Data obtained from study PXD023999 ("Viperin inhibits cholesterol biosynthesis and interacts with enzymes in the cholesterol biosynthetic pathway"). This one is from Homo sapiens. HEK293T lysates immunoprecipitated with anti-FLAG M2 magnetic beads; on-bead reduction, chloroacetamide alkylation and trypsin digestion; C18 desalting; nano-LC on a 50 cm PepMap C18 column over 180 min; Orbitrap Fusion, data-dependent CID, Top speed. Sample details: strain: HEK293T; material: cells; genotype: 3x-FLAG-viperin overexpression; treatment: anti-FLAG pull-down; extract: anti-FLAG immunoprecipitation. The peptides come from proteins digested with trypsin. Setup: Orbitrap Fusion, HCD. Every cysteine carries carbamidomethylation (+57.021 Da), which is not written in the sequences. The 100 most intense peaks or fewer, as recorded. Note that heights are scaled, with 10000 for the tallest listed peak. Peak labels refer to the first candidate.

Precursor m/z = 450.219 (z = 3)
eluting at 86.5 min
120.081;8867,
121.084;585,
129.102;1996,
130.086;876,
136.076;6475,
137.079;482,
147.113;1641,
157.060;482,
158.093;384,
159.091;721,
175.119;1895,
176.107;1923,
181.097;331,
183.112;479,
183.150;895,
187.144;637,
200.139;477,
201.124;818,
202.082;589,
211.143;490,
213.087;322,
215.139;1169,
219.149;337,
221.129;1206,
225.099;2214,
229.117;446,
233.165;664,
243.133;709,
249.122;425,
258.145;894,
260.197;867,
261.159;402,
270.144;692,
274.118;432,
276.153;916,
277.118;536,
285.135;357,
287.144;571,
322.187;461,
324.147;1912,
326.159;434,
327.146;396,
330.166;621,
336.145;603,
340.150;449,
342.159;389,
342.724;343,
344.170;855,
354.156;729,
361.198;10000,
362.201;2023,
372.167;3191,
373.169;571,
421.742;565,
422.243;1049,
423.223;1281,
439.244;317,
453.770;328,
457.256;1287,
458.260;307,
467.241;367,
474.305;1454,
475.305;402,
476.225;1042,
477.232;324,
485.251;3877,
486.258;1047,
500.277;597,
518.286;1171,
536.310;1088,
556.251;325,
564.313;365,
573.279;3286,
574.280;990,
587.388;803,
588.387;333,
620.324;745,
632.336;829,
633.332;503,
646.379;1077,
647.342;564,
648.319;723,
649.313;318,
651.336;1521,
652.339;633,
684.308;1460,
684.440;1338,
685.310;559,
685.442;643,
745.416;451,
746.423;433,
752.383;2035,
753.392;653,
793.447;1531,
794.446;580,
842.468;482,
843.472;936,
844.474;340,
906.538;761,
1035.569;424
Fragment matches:
m/z 175.119: y1 +R
m/z 361.198: y2 +W
m/z 476.225: y3 +D
m/z 573.279: y4 +P
m/z 287.144: y4(2+)
m/z 225.099: b2 +HS
m/z 372.167: b3 +F
m/z 485.251: b4 +L
m/z 648.319: b5 +Y
m/z 158.093: y1-17
m/z 556.251: y4-17
m/z 684.308: y5-17
m/z 354.156: b3-18
m/z 467.241: b4-18
m/z 344.170: a3
m/z 457.256: a4
m/z 620.324: a5
m/z 213.087: PD internal
m/z 233.165: FL-28 internal
m/z 261.159: FL internal
m/z 120.081: immonium F
m/z 136.076: immonium Y
m/z 159.091: immonium W
m/z 121.084: immonium F M+1
m/z 137.079: immonium Y M+1
m/z 362.201: y2 M+1
m/z 373.169: b3 M+1
m/z 458.260: a4 M+1
m/z 477.232: y3 M+1
m/z 486.258: b4 M+1
m/z 574.280: y4 M+1
m/z 685.310: y5-17 M+1
Top candidate: HSFLYQPDWR
Probability: 0.99
Mods: none | Backbone bonds with an ion: 8 of 9 | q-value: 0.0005 | Protein: Squalene synthase (FDFT1, P37268) | Protein positions: 101-110 | Organism: Homo sapiens | Observed mass: 1347.635 Da